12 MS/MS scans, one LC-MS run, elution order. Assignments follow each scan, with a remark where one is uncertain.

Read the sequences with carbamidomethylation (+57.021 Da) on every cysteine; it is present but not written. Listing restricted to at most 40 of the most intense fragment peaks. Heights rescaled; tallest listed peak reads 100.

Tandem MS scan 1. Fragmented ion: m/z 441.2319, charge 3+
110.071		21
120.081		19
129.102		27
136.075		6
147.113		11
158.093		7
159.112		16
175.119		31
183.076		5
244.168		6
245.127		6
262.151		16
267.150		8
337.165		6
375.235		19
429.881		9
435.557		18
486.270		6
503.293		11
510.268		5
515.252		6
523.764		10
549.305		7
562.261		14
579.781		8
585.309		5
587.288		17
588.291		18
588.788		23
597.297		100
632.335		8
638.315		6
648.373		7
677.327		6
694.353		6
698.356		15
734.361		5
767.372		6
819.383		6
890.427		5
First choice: KFREEEQLSR
Estimated confidence: firm, 99%
Intensity explained: 61%; Observed mass: 1320.674 Da; Residues whose order the peaks leave open: none
Matched peaks: Imm-F at 120.08, y1-NH3 at 158.09, y1 at 175.12, y2-NH3 at 245.13, y2 at 262.15, b5-NH3++ at 337.17, y3 at 375.24, prec-NH3+++ at 435.56, y4-NH3 at 486.27, y4 at 503.29, y8-NH3++ at 515.25, y8++ at 523.76, internal-FREE at 562.26, y9-H2O++ at 588.29, y9-NH3++ at 588.79, y9++ at 597.30, y5 at 632.34, y7 at 890.43

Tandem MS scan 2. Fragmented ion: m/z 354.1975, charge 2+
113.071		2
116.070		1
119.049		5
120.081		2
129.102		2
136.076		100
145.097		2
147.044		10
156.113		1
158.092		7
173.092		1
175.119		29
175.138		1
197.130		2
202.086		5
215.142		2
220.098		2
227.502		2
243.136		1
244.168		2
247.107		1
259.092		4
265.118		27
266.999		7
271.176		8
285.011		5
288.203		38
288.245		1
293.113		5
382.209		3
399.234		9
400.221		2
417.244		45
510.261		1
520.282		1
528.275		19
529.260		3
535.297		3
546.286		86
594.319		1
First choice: TAAAFAR
Estimated confidence: fair, 75%
Observed mass: 706.380 Da
Matched peaks: Imm-F at 120.08, a2 at 145.10, y1-NH3 at 158.09, b2 at 173.09, y1 at 175.12, y5 at 535.30

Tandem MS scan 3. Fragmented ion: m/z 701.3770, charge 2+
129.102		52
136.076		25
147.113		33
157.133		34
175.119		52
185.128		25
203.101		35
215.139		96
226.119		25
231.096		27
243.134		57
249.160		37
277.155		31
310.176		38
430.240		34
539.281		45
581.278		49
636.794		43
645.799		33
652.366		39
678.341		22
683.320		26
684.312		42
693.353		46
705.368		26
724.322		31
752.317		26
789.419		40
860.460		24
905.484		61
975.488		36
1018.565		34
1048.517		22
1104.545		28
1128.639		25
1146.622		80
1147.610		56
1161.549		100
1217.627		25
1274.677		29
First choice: LCTENLLKPGTR
Estimated confidence: fair, 75%
Lower-ranked matches: PSAAGINLMIGTTR (speculative, 10%)
More than one sequence is compatible with the scan.
Observed mass: 1400.739 Da
Matched peaks, assuming the first: y1 at 175.12, y4 at 430.24, y10 at 1128.64

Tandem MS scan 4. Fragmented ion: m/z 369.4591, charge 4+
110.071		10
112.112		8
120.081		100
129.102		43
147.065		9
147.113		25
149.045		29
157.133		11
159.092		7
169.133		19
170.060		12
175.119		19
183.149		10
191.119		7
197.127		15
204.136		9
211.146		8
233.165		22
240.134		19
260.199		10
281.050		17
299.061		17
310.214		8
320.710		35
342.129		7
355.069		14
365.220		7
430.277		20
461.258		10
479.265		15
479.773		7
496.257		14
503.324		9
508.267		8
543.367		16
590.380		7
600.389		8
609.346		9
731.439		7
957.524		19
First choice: FIEKPEDLDKLK
Estimated confidence: good, 90%
Intensity explained: 40%; Observed mass: 1473.807 Da; Residues whose order the peaks leave open: F1-K4, P5-E6, D7-L8, D9-K10
Matched peaks: Imm-F at 120.08, y1-H2O at 129.10, y1 at 147.11, a2 at 233.17, y2 at 260.20, internal-PED at 342.13, y8++ at 479.27, y4 at 503.32, y6 at 731.44, y8 at 957.52

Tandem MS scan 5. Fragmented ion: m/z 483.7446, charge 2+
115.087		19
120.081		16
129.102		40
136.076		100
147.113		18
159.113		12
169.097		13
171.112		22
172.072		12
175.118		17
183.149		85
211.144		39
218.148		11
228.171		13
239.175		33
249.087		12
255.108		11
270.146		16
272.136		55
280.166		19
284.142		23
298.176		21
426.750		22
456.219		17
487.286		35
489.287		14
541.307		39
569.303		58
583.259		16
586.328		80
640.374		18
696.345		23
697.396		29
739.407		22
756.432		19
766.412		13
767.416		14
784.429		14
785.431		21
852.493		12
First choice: NGVLFCTR
Estimated confidence: good, 90%
Intensity explained: 8%; Observed mass: 965.475 Da; Residues whose order the peaks leave open: N1-G2, F5-T7
Matched peaks: Imm-F at 120.08, b2 at 172.07, y1 at 175.12, y4 at 583.26, y5 at 696.35

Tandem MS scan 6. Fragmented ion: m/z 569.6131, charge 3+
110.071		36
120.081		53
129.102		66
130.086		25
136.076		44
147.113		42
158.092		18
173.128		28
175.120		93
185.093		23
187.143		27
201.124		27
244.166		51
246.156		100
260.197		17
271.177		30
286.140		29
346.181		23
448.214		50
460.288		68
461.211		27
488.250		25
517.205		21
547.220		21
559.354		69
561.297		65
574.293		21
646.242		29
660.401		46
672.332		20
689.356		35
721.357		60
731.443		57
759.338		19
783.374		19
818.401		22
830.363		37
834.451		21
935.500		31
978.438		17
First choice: MKLDIQCEQLSDAR
Estimated confidence: firm, 99%
Intensity explained: 31%; Observed mass: 1705.817 Da; Residues whose order the peaks leave open: M1-D4, I5-Q6, S11-D12
Matched peaks: y1-NH3 at 158.09, y1 at 175.12, y2 at 246.16, y4 at 448.21, b4 at 488.25, internal-DIQC at 517.21, y5 at 561.30, y6-NH3 at 672.33, y6 at 689.36, y7 at 818.40, y8 at 978.44

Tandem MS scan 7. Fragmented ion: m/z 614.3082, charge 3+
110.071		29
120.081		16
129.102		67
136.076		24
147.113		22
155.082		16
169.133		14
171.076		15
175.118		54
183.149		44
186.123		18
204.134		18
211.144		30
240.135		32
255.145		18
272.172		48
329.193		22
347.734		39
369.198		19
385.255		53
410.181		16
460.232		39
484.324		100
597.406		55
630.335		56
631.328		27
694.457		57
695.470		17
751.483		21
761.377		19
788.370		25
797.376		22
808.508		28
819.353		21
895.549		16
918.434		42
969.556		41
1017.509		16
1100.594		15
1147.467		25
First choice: GKLDACEGDSGGPLVIPR
Estimated confidence: firm, 99%
Intensity explained: 50%; Observed mass: 1839.903 Da; Residues whose order the peaks leave open: G1-K2, L3-D9
Matched peaks: internal-GP at 155.08, y1 at 175.12, internal-PL-CO at 183.15, b2 at 186.12, internal-PL at 211.14, y2-NH3 at 255.15, y2 at 272.17, y6++ at 347.73, y3 at 385.26, y4 at 484.32, y5 at 597.41, y6 at 694.46, y7 at 751.48, y8 at 808.51, y9 at 895.55, b12 at 1147.47

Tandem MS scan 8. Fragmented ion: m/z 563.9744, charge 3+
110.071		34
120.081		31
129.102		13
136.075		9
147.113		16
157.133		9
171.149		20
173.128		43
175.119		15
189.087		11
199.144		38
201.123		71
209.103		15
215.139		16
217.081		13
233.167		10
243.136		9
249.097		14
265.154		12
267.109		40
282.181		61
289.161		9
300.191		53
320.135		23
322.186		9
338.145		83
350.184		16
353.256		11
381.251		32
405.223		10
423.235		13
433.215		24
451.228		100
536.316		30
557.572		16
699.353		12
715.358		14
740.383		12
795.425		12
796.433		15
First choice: LPSLGLHSVAPNIDEK
Estimated confidence: tentative, 60%
Observed mass: 1688.901 Da
Matched peaks: Imm-H at 110.07, y1-H2O at 129.10, y1 at 147.11, y6 at 715.36, y14++ at 740.38

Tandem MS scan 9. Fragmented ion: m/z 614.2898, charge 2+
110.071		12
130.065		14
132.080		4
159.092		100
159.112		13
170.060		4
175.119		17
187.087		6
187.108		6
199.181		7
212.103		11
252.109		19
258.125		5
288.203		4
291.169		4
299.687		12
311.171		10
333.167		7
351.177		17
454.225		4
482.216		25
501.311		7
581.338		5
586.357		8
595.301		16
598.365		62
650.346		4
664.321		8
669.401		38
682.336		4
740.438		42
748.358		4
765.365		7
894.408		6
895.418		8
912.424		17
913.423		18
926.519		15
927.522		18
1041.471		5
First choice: SVEMMFLNEK
Estimated confidence: good, 90%
Intensity explained: 13%; Observed mass: 1226.565 Da; Residues whose order the peaks leave open: S1-V2, F6-K10
Matched peaks: a2 at 159.11, b2 at 187.11, y5 at 650.35, y7-H2O at 894.41, y7-NH3 at 895.42, y7 at 912.42, y7 iso1 at 913.42, y8 at 1041.47
Apparently also in the isolation window: HNVMISTEWAAPNVLR (3+), giving y1 at 175.12, b2 at 252.11, y2 at 288.20, b3 at 351.18, b4 at 482.22, y4 at 501.31, b5 at 595.30, y5 at 598.37, y6 at 669.40, b6 at 682.34, y7 at 740.44, y8 at 926.52

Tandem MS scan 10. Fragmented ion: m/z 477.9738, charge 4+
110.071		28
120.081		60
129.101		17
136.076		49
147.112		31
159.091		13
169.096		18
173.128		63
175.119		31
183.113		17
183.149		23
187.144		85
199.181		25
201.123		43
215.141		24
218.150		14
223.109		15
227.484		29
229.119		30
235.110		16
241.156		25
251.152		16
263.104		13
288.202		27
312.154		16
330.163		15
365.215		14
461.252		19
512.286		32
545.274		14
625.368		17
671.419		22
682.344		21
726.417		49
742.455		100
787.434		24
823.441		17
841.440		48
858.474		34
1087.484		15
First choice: SLSGGASYVDFLCHMHK
Estimated confidence: tentative, 60%
Observed mass: 1907.866 Da
Matched peaks: Imm-H at 110.07, Imm-F at 120.08, y1-H2O at 129.10, Imm-Y at 136.08, y1 at 147.11, a2 at 173.13, b2-H2O at 183.11, b2 at 201.12, y8 at 1087.48
Apparently also in the isolation window: LDTIFFAK (2+), giving y2 at 218.15, b2 at 229.12, y4 at 512.29, y5 at 625.37, y6 at 726.42, y7 at 841.44

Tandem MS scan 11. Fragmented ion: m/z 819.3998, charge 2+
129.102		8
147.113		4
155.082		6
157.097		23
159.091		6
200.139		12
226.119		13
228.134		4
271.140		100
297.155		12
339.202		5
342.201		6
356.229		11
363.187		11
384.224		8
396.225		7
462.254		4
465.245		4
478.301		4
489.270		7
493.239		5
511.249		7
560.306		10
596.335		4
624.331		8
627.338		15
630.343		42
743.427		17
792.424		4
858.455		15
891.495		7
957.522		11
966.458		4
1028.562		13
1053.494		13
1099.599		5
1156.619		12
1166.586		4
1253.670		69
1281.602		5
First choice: VAWDISDSSVQQFR
Estimated confidence: good, 90%
Intensity explained: 6%; Observed mass: 1636.785 Da; Residues whose order the peaks leave open: V1-W3, D7-R14
Matched peaks: Imm-W at 159.09, y8 at 966.46, y9 at 1053.49, y10 at 1166.59, y11 at 1281.60

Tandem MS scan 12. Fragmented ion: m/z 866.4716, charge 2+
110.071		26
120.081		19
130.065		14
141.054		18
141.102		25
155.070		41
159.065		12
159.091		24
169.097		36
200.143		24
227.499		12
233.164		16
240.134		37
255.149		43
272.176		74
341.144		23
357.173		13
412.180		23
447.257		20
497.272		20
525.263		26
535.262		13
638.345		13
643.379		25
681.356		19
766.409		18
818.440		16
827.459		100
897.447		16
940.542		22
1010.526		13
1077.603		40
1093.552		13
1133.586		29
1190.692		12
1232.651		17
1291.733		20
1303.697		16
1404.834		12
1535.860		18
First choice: LFPAAVDTVVAIMAEGK
Estimated confidence: good, 90%
Intensity explained: 13%; Observed mass: 1730.929 Da; Residues whose order the peaks leave open: L1-A4, D7-V9, V10-I12, M13-K17
Matched peaks: Imm-F at 120.08, a2 at 233.16, y5 at 535.26, y8 at 818.44, y11 at 1133.59, y12 at 1232.65, y13 at 1303.70

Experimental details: The biological material was derived from Bos taurus. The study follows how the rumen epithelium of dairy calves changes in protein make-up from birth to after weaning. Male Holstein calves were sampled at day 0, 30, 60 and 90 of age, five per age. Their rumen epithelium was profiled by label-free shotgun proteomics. Experimental condition: strain: Holstein; material: rumen epithelium. The proteins underwent trypsin digestion. The instrument in this experiment was Q Exactive HF; ions were fragmented by HCD.